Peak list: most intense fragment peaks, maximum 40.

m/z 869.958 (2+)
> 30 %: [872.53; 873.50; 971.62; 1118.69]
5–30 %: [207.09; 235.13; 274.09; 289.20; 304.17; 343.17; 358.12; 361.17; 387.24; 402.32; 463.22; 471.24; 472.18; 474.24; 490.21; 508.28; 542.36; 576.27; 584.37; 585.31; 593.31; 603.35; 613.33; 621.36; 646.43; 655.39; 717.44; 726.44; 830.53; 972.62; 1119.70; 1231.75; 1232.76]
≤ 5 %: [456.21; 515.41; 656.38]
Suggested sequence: FSSGEIFVPEMLIAAK
Assignment confidence: near certain
Share of listed intensity explained: 71%
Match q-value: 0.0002
Order not shown by the fragments: F1-S2, S3-E5, P9-E10, A14-K16
Peak assignments: 289.20 (y3 +AAK), 402.32 (y4 +I), 515.41 (y5 +L), 646.43 (y6 +M), 872.53 (y8 +PE), 971.62 (y9 +V), 1118.69 (y10 +F), 1231.75 (y11 +I), 235.13 (b2 +FS), 508.28 (b5 +SGE), 621.36 (b6 +I), 304.17 (b3-H2O), 361.17 (b4-H2O), 490.21 (b5-H2O), 603.35 (b6-H2O), 207.09 (a2), 593.31 (a6), 873.50 (y8 iso1), 972.62 (y9 iso1), 1119.70 (y10 iso1), 1232.76 (y11 iso1)

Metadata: Sample details: organism: enrichment culture (Acetobacterium wieringae and Comamonas sp.); material: cells; medium: H2/bicarbonate minimal medium; treatment: no isoprene; time: 10 days. The proteins underwent trypsin digestion. Tandem mass spectra were obtained on Orbitrap Fusion Lumos by means of HCD fragmentation. Fragment tolerance: 0.5 m/z.